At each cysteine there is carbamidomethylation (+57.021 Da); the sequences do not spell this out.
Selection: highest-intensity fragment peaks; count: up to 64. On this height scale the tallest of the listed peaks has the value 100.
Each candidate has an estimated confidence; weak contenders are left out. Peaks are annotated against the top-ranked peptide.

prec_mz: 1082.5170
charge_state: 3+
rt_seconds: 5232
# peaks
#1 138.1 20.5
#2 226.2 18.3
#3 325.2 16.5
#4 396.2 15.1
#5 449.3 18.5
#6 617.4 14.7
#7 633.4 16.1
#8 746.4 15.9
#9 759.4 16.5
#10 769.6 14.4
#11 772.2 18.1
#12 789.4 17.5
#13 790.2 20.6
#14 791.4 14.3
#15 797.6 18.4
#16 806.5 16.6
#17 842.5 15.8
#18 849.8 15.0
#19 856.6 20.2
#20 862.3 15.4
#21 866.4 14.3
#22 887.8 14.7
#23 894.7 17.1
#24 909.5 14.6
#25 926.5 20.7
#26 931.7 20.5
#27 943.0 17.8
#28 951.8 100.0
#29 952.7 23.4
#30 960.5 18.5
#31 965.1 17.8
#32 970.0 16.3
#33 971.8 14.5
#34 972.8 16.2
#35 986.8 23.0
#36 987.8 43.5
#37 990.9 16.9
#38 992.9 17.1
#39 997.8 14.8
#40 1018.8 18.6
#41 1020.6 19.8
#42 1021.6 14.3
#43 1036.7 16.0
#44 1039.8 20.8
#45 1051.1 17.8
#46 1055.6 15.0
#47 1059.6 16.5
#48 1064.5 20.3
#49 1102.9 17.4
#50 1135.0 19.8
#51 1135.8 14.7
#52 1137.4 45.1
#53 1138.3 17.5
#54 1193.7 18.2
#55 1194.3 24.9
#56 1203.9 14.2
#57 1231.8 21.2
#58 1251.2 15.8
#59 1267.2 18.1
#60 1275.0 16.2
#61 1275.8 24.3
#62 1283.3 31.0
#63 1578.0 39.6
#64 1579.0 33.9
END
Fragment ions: 617.4 [y5] | 1578.0 [y13] | 789.4 [y13++] | 1036.7 [y18++] | 1137.4 [y20++] | 1193.7 [y21++] | 1275.0 [y22++] | 971.8 [y25+++] | 449.3 [b4] | 951.8 [y16++ or b17++] | 1579.0 [y13 M+1]
Best match: AM[+15.9949]DDTFYLSNVAPQVPHLNQNAWNNLEK (probable, 90%)
Chemical formula: C143H213N39O46S | Precursor error: +1.4 ppm | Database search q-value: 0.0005 | Precursor neutral mass: 3244.529 Da

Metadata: Protease for the digest: trypsin. Instrument = Orbitrap Eclipse. Fragments were measured at unit resolution, so match them within 0.5 m/z.